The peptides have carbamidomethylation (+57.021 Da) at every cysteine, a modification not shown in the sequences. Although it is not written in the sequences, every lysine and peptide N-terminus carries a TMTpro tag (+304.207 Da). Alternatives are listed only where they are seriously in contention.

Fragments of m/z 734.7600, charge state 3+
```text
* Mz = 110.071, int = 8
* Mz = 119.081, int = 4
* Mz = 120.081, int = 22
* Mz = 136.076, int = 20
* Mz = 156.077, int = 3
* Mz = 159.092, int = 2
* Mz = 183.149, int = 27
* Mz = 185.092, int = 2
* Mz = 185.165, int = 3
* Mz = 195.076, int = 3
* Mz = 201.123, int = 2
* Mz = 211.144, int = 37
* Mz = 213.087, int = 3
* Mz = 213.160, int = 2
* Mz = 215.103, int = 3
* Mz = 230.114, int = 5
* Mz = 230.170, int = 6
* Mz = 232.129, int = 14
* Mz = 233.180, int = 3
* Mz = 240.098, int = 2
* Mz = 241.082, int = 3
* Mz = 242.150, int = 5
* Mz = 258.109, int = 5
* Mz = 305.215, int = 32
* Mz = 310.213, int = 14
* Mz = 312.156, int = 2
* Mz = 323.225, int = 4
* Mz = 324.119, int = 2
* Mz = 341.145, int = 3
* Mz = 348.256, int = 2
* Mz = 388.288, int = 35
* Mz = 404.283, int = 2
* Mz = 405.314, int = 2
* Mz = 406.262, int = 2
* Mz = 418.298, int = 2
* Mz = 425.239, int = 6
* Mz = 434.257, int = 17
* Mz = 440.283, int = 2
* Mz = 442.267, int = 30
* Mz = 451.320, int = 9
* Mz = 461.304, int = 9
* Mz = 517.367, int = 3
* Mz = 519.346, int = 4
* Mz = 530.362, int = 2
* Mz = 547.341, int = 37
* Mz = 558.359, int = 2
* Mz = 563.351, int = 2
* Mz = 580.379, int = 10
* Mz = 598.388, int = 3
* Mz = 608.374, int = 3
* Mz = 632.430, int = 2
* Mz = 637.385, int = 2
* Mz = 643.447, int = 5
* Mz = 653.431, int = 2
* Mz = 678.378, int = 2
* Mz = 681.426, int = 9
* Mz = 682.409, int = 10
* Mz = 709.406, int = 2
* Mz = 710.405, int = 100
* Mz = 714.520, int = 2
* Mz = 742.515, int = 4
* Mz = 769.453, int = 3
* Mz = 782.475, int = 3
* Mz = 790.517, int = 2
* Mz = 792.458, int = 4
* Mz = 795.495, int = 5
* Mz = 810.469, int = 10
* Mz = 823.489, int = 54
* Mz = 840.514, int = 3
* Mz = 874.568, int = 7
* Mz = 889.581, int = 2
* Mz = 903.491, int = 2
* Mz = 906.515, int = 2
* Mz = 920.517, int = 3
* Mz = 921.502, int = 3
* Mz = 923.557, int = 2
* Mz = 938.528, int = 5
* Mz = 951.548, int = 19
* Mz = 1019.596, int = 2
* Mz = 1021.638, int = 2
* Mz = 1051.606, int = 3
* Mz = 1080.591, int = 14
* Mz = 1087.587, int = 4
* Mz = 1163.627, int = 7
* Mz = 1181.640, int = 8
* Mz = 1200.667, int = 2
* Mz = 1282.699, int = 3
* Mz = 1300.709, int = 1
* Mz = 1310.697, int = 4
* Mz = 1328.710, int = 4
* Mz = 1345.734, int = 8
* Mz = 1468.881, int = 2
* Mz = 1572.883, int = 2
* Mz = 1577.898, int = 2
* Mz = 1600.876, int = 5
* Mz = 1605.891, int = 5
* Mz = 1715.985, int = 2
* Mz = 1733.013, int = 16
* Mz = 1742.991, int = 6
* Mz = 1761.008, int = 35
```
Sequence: ELYLQETFKPLVN
Probability correct: 0.99
Close rivals: none
Elemental formula: C91[13C]14H166N18[15N]4O28
Theoretical neutral mass: 2201.2593 Da
Precursor error: -0.5 ppm
Explained intensity: 76%
Bond coverage: 10 of 12
Protein's organism: Rattus norvegicus
Fragment assignments: y2 at 232.129 | y4 at 442.267 | y5 at 874.568 | y6 at 1021.638 | b1 at 434.257 | b2 at 547.341 | b3 at 710.405 | b4 at 823.489 | b5 at 951.548 | b6 at 1080.591 | b7 at 1181.640 | b8 at 1328.710 | b9 at 1761.008 | y2-NH3 at 215.103 | y4-NH3 at 425.239 | b7-H2O at 1163.627 | b8-H2O at 1310.697 | b9-H2O at 1742.991 | a1 at 406.262 | a2 at 519.346 | a3 at 682.409 | a4 at 795.495 | a5 at 923.557 | a8 at 1300.709 | a9 at 1733.013 | int(PL-CO) at 183.149 | int(LV-CO) at 185.165 | int(PL) at 211.144 | int(LV) at 213.160 | int(QE-CO) at 230.114 | int(QE-H2O) at 240.098 | int(LQ) at 242.150 | int(QE) at 258.109 | int(PLV) at 310.213 | int(KP) at 530.362 | int(FK) at 580.379 | int(KPL) at 643.447 | int(TFK) at 681.426 | int(KPLV) at 742.515 | int(FKPL) at 790.517 | int(ETFK) at 810.469 | imm(F) at 120.081 | imm(Y) at 136.076 | whole tag at 305.215

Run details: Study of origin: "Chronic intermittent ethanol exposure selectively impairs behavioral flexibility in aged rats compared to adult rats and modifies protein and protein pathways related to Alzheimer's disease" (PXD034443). Organism of origin: Rattus norvegicus. Protease used: trypsin. The measurements were made on Q Exactive HF.